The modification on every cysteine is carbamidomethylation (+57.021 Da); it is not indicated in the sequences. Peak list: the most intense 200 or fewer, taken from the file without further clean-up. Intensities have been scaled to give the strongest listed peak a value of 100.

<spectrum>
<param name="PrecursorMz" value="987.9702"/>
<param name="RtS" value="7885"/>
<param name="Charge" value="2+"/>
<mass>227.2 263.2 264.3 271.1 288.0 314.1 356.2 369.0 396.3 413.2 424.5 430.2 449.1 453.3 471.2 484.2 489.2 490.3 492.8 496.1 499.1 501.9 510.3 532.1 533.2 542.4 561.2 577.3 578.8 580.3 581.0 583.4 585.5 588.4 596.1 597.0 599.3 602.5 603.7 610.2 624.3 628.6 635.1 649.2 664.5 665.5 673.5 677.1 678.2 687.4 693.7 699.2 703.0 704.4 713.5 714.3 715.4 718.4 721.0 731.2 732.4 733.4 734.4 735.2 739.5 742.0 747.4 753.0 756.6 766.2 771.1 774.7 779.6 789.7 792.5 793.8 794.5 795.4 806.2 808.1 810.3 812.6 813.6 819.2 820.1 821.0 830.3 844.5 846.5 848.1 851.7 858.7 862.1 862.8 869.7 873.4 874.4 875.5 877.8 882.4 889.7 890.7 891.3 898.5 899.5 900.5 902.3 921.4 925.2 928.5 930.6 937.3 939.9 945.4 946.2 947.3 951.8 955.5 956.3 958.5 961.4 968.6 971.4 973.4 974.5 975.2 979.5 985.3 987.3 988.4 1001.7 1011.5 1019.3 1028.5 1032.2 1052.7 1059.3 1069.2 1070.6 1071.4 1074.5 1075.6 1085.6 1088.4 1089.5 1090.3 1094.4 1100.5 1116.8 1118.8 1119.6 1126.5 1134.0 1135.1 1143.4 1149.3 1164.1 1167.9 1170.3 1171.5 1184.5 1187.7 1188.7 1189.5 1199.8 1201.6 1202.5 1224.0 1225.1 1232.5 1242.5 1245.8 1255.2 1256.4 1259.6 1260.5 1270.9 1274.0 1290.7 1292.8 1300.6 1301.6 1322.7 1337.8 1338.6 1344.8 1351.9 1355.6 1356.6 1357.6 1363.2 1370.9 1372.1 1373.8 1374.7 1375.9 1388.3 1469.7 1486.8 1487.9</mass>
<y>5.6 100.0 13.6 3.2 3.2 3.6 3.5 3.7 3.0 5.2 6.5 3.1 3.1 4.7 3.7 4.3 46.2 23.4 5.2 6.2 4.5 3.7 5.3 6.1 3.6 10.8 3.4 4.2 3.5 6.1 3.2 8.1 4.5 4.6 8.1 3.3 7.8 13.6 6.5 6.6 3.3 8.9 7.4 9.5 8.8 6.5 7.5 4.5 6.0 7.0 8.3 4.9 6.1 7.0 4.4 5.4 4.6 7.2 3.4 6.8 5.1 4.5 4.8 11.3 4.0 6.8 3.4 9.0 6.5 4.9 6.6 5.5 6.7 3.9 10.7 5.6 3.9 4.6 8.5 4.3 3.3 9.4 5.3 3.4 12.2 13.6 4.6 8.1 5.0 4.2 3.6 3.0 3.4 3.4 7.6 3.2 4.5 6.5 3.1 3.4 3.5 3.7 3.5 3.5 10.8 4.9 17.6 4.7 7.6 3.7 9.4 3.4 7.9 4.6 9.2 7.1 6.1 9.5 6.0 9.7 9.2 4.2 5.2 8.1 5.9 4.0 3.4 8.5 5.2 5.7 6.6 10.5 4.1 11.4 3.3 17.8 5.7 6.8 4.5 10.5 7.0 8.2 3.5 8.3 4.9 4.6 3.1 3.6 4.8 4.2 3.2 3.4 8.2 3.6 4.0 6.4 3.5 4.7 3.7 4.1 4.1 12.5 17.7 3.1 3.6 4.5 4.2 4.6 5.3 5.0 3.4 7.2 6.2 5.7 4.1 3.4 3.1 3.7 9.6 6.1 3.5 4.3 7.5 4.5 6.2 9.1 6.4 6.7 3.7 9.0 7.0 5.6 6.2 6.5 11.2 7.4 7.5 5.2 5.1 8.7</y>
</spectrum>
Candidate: ILEGADSSEADVWIPEPF
Posterior probability: 0.99
Mods: none; Molecular formula: C90H131N19O31; Theoretical neutral mass: 1973.9258 Da; Cleavages seen: 10 of 17; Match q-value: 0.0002; From protein: Chromodomain-helicase-DNA-binding protein 7 (CHD7, Q9P2D1); Peptide ends: one end was not made by the enzyme; Stretches of unproven order: E3-G4, A5-D6, S7-E9, P15-E16, P17-F18
Fragment ions: 263.2 y2 +PF, 489.2 y4 +PE, 602.5 y5 +I, 227.2 b2 +IL, 413.2 b4 +EG, 599.3 b6 +AD, 902.3 b9 +SSE, 973.4 b10 +A, 1088.4 b11 +D, 1187.7 b12 +V, 1373.8 b13 +W, 1486.8 b14 +I, 955.5 b10-H2O, 1070.6 b11-H2O, 1355.6 b13-H2O, 956.3 b10-H2O M+1, 974.5 b10 M+1, 1089.5 b11 M+1, 1356.6 b13-H2O M+1

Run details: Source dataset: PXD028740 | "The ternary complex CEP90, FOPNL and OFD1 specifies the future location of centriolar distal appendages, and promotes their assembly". The biological source of the sample is Homo sapiens. Digest: trypsin. Fragmentation: CID; instrument: Orbitrap Fusion. Fragment masses are of low resolution, good to about 0.5 m/z.